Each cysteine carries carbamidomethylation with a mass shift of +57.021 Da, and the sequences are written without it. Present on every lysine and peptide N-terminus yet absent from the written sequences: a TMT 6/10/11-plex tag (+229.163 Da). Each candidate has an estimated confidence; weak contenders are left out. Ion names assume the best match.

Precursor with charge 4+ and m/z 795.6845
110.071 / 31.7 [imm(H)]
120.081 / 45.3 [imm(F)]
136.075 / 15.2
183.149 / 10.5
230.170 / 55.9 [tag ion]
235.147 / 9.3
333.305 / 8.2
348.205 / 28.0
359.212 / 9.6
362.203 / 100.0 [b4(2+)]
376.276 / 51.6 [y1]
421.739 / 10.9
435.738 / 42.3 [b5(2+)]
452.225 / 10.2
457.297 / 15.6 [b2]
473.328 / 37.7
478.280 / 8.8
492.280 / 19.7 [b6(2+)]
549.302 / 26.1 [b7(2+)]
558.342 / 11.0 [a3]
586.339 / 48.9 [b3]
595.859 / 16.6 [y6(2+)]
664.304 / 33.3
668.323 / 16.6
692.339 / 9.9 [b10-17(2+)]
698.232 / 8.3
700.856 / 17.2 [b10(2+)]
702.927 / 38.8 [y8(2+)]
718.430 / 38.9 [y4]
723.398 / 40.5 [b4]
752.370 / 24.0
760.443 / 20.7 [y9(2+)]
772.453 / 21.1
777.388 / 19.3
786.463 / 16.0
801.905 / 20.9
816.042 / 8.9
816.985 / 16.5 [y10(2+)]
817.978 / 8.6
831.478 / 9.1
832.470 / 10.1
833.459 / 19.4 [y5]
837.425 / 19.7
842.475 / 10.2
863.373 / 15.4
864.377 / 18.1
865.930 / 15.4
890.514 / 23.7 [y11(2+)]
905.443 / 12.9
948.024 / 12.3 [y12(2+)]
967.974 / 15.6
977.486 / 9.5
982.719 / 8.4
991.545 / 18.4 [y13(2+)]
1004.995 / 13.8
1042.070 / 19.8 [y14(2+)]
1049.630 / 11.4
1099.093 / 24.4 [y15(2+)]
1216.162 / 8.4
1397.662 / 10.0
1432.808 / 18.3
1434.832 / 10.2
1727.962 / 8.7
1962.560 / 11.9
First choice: LNEHFLNTSDFLDTIKN[Deamidated]NLDK
Assignment confidence: almost certain
Mods: deamidation on N17
Formula: C134[13C]12H230N31[15N]3O44
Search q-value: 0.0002
Protein match: Isocitrate dehydrogenase [NADP] (IDH2, A0ABI7YM89)
Residues: 427-447
Observed mass: 3178.709 Da

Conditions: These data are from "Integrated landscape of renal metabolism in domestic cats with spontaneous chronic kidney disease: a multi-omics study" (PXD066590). Species of origin: Felis catus. Sample conditions: material: kidney medulla. The peptides result from digestion with trypsin. MS instrument: Orbitrap Fusion Lumos.